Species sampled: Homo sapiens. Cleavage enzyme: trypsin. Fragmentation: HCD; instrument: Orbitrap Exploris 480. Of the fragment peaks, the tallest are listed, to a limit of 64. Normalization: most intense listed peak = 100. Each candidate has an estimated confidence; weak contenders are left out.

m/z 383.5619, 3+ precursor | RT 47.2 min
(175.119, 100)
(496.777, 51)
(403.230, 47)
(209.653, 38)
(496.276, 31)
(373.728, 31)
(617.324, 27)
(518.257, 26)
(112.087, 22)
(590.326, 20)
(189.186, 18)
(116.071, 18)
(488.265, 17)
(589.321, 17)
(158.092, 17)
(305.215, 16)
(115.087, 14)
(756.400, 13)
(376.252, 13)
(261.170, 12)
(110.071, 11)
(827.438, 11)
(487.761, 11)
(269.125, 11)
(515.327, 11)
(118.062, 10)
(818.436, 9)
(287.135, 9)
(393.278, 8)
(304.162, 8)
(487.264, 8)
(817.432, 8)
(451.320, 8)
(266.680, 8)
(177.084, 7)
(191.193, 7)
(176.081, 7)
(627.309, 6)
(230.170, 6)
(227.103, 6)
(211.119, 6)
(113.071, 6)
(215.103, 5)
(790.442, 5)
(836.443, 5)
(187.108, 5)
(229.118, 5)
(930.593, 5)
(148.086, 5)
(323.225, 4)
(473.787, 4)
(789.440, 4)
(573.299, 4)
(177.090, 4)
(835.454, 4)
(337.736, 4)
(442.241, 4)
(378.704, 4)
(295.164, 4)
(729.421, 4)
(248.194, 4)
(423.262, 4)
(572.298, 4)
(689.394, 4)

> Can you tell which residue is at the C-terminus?
Arginine (R).

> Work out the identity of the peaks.
175.12 y1; 403.23 y3; 373.73 b4++; 617.32 y5; 518.26 y4; 112.09 imm R-NH3; 158.09 y1-NH3; 305.22 tag ion; 756.40 y6-NH3; 376.25 b1; 515.33 b2-NH3; 287.14 y2-NH3; 304.16 y2; 266.68 b2++; 378.70 y6-NH3++; 729.42 b4-NH3; 423.26 b5++

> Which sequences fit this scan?
[+304.2071]-ARVDVER
Posterior probability: 99%

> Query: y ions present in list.
y1, y2, y3, y4 and y5.

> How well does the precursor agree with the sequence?
Since the calculated m/z is 383.5617, the error works out to +0.4 ppm.

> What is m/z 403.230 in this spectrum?
The ion at m/z 403.230 is y3, corresponding to the last 3 residues (VER), charge 1+.

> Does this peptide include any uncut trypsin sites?
No cut occurred after R2, so the count is 1.